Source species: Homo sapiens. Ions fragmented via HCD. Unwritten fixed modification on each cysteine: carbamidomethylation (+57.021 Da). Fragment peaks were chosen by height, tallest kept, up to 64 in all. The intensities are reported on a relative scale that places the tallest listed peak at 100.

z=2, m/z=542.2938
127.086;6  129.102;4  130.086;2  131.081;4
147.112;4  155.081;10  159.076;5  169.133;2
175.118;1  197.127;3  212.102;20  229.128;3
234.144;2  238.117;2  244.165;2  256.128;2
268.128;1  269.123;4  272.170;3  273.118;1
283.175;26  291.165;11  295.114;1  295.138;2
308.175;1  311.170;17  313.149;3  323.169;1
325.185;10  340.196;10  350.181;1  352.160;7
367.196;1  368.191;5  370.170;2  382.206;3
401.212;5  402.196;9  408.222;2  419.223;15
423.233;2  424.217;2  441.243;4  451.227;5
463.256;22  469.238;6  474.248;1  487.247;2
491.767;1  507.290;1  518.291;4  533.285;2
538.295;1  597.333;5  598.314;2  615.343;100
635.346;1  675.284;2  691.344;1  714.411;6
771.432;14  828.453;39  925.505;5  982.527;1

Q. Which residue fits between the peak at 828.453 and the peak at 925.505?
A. The distance between the peaks is 97.052, which fits the residue mass of proline (P), 97.053.

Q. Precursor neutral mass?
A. By the relation M = (m/z − 1.00728) × 2, M is 1082.573 Da.

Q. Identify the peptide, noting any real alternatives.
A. TGPGGVPVQGSK - near certain, 99%

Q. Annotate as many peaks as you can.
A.
147.112,y1+
234.144,y2+
291.165,y3+
419.223,y4+
518.291,y5+
615.343,y6+
308.175,y6++
714.411,y7+
771.432,y8+
828.453,y9+
925.505,y10+
463.256,y10++
982.527,y11+
491.767,y11++
159.076,b2+
256.128,b3+
313.149,b4+
370.170,b5+
469.238,b6+
129.102,y1-H2O+
130.086,y1-NH3+
401.212,y4-H2O+
402.196,y4-NH3+
597.333,y6-H2O+
598.314,y6-NH3+
238.117,b3-H2O+
295.138,b4-H2O+
352.160,b5-H2O+
451.227,b6-H2O+
131.081,a2+
441.243,a6+
533.285,prec-H2O++
127.086,GP-CO internal
155.081,GP internal
169.133,VP-CO internal
197.127,VP internal
212.102,GPG internal
269.123,GPGG internal
273.118,QGS internal
311.170,PGGV internal
325.185,PVQ internal
382.206,PVQG internal
408.222,PGGVP internal
507.290,PGGVPV internal

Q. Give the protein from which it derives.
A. Y-box-binding protein 1 (YBX1, P67809), residues 126 to 137.

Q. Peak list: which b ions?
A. b2, b3, b4, b5 and b6.

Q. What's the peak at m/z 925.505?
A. Identity of m/z 925.505: y10+ - the last 10 residues (PGGVPVQGSK), charge 1+.

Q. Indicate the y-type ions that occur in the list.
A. y1, y2, y3, y4, y5, y6, y7, y8, y9, y10 and y11.